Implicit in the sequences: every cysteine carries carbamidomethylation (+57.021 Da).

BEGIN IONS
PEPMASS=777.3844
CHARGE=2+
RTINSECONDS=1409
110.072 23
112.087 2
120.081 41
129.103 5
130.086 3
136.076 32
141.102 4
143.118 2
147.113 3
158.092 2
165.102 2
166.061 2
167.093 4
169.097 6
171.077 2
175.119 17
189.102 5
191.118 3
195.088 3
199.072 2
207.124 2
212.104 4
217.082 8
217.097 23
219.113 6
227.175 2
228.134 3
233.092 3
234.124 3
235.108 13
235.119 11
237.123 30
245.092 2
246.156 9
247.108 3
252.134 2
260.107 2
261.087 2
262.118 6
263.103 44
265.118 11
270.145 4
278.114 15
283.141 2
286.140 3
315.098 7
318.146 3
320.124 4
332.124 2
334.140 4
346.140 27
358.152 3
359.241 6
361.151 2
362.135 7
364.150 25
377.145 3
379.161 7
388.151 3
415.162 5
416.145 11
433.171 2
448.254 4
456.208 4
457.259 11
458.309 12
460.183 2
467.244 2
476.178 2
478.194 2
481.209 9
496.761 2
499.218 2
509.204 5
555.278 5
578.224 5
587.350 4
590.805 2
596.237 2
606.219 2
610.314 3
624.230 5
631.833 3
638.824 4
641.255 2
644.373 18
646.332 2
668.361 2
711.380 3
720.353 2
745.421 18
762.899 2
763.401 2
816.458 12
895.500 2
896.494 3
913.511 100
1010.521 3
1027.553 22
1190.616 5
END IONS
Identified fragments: 175.119 (y1) | 246.156 (y2) | 359.241 (y3) | 458.309 (y4) | 587.350 (y5) | 644.373 (y6) | 745.421 (y7) | 816.458 (y8) | 913.511 (y9) | 457.259 (y9++) | 1027.553 (y10) | 1190.616 (y11) | 646.332 (y12++) | 263.103 (b2) | 364.150 (b3) | 641.255 (b5) | 158.092 (y1-NH3) | 895.500 (y9-H2O) | 448.254 (y9-H2O++) | 1010.521 (y10-NH3) | 245.092 (b2-H2O) | 346.140 (b3-H2O) | 509.204 (b4-H2O) | 624.230 (b5-NH3) | 235.108 (a2) | 141.102 (PA-CO internal) | 169.097 (PA internal) | 199.072 (DT-H2O internal) | 212.104 (NP internal) | 217.082 (DT internal) | 237.123 (TY-CO internal) | 247.108 (TY-H2O internal) | 252.134 (PAT-H2O internal) | 265.118 (TY internal) | 270.145 (PAT internal) | 278.114 (YN internal) | 283.141 (NPA internal) | 286.140 (GEV internal) | 361.151 (TYN-H2O internal) | 379.161 (TYN internal) | 456.208 (PATGE internal) | 555.278 (PATGEV internal) | 112.087 (imm. R-NH3) | 120.081 (imm. F) | 136.076 (imm. Y)
Candidate: FDTYNPATGEVIAR
Certainty: 99%
Formula: C69H104N18O23
Theoretical neutral mass: 1552.7522 Da
Explained intensity: 71%
Cleavages seen: 12 of 13
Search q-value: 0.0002
Precursor neutral mass: 1552.754 Da
Stretches of unproven order: F1-D2

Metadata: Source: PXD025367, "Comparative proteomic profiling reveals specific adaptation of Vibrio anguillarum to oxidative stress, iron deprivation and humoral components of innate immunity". Organism: Vibrio anguillarum. The proteins were cleaved with trypsin. Run on Q Exactive, fragmented with HCD.